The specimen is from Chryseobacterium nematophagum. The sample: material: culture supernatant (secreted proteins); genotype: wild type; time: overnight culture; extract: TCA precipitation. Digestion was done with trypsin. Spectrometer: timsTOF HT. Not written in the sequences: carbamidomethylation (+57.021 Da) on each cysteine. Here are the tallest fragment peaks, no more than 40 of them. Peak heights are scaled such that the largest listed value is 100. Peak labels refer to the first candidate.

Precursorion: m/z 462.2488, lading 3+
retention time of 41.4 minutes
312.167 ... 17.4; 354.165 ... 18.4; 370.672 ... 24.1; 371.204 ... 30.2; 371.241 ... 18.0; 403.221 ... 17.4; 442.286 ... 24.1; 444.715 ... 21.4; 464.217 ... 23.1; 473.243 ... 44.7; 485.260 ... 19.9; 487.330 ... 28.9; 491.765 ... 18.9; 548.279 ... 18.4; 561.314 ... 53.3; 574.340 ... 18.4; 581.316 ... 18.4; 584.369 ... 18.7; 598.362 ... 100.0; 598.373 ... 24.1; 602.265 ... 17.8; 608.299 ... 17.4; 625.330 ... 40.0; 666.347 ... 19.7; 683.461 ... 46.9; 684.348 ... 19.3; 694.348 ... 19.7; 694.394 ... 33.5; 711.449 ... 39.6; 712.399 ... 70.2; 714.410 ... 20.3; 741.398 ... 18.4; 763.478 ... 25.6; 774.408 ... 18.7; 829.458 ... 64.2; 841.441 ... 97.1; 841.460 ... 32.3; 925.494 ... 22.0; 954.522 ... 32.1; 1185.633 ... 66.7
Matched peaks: 371.204 = y3 +HSK, 712.399 = y6 +ELV, 841.441 = y7 +E, 954.522 = y8 +L, 694.394 = y6-H2O, 485.260 = internal-LEEL
Assignment: SLTELEELVHSK (strong, 90%)
Mods: none
Chemical formula: C60H101N15O22
Monoisotopic mass: 1383.7246 Da
Precursor error: +0.0 ppm
Explained intensity: 22%
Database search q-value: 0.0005
Protein match: DNA-directed RNA polymerase subunit alpha (rpoA, A0A3M7LGB1)
Position in protein: 303-314
Species: Chryseobacterium nematophagum
Neutral mass: 1383.725 Da
Order not shown by the fragments: S1-E4, E7-V9, H10-K12